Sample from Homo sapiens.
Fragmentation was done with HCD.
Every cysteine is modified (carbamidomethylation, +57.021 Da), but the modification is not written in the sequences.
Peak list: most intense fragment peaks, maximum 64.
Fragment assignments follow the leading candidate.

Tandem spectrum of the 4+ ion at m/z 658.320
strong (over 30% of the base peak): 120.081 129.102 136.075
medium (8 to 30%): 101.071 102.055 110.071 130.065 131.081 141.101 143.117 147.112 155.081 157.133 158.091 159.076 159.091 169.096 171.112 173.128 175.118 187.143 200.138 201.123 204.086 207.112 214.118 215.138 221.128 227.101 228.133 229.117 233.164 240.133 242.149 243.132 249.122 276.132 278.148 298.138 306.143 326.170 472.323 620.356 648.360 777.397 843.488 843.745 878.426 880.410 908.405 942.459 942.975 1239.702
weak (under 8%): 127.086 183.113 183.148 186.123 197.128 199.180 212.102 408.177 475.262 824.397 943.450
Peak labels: 102.06 (imm(E)), 120.08 (imm(F)), 131.08 (a2), 136.08 (imm(Y)), 158.09 (y1-17), 159.08 (b2), 175.12 (y1), 472.32 (y4), 648.36 (y10^2), 777.40 (y12^2), 843.75 (y22^3), 878.43 (y14^2)
Matches:
1. TGSGLDSQ[Deamidated]KSDEEYRELFDLALR: 0.75
2. TGSGLDSQKSDEEYRELFDLALR selected as M+1: 0.15
A deamidated peptide is hard to tell from a heavier isotope of the unmodified one.
Species: Homo sapiens